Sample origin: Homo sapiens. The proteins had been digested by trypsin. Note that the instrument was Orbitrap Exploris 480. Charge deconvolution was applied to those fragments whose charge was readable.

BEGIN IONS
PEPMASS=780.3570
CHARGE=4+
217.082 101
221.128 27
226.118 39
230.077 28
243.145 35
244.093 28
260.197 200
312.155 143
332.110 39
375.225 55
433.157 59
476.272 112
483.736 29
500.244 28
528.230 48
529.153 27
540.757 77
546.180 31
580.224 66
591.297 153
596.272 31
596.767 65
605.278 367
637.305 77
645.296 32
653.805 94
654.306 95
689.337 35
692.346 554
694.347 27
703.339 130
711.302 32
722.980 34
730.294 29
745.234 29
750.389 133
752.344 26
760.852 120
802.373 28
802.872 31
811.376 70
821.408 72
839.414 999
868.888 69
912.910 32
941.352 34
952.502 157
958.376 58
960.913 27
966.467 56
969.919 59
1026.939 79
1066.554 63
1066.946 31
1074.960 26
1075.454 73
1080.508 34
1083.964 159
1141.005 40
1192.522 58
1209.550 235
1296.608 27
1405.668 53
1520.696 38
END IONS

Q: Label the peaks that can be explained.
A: 217.082 internal SE, 226.118 b2-NH3, 230.077 internal DN, 243.145 b2, 244.093 internal EN, 260.197 y2, 312.155 internal PVD, 332.110 internal DTN[Deamidated], 375.225 y3, 433.157 internal TDTD, 476.272 y4, 483.736 b8^2+, 500.244 b4, 528.230 internal PVDTN[Deamidated], 540.757 b9^2+, 591.297 y5, 596.272 b10-H2O^2+, 596.767 b10-NH3^2+, 605.278 b10^2+, 637.305 b5, 645.296 b11-NH3^2+, 653.805 b11^2+, 654.306 b11^2+ isotope, 692.346 y6, 703.339 b12^2+, 722.980 b19^3+, 750.389 b6, 752.344 b13-NH3^2+, 760.852 b13^2+, 802.373 b14-H2O^2+, 802.872 b14-H2O^2+ isotope, 811.376 b14^2+, 821.408 y7-H2O, 839.414 y7, 868.888 b15^2+, 952.502 y8, 960.913 b17-H2O^2+, 966.467 b8, 969.919 b17^2+, 1026.939 b18^2+, 1074.960 b19-H2O^2+, 1075.454 b19-NH3^2+, 1080.508 b9, 1083.964 b19^2+, 1192.522 b10-NH3, 1209.550 b10, 1405.668 b12, 1520.696 b13

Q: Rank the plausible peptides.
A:
1. NKEQHLSENEPVDTN[Deamidated]SDNNLFTDTDLK (highly likely, 95%)

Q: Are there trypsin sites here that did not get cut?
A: The count is 1, after K2.

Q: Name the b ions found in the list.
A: b2, b4, b5, b6, b8, b9, b10, b11, b12, b13, b14, b15, b17, b18 and b19.

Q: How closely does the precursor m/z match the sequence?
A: The deviation from the calculated m/z of 780.3575 is -0.7 ppm.